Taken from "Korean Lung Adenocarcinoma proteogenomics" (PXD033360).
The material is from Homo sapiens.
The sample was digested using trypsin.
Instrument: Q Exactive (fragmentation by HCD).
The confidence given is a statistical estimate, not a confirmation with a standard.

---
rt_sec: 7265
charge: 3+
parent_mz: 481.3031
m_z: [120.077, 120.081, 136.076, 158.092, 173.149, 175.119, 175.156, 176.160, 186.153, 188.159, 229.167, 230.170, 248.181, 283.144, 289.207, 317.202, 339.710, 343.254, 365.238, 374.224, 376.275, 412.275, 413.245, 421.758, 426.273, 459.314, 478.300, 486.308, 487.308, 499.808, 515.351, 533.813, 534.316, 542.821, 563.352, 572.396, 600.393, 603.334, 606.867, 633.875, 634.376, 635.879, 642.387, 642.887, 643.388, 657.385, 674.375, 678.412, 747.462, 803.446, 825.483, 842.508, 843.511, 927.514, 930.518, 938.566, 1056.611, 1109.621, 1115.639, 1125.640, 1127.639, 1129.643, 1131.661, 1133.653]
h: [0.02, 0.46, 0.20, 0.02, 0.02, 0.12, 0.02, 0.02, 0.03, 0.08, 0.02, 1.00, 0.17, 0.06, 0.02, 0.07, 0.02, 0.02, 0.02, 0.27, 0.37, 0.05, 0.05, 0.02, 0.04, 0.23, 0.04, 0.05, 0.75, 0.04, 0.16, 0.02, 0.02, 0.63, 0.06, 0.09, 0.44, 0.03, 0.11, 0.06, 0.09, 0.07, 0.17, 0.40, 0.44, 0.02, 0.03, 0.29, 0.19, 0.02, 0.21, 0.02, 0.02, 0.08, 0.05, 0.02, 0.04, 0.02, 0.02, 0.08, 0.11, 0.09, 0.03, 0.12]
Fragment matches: 376.28 y(1), 842.51 y(4), 421.76 y(4)++, 478.30 y(5)++, 563.35 y(7)++, 317.20 b(1), 374.22 b(2), 487.31 b(3), 600.39 b(4), 747.46 b(5), 533.81 b(7)++, 515.35 y(2)-NH3, 678.41 y(3)-NH3, 339.71 y(3)-NH3++, 825.48 y(4)-NH3, 413.25 y(4)-NH3++, 938.57 y(5)-NH3, 289.21 a(1), 459.31 a(3), 572.40 a(4), 120.08 imm(F), 136.08 imm(Y), 230.17 cleaved tag, 534.32 b(7)++ isotope, 843.51 y(4) isotope
First choice: [+229.1629]-SGLIFYRK[+229.1629] (very high)
PTMs: a TMT 6/10/11-plex tag on the N-terminus and a TMT 6/10/11-plex tag on K8 | Formula: C63[13C]8H114N14[15N]2O15 | Mass error: +1.1 ppm | Intensity explained: 59% | Bond coverage: 6 of 7 | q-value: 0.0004 | Precursor neutral mass: 1440.887 Da | Order not fixed by the main ion series: Y6-R7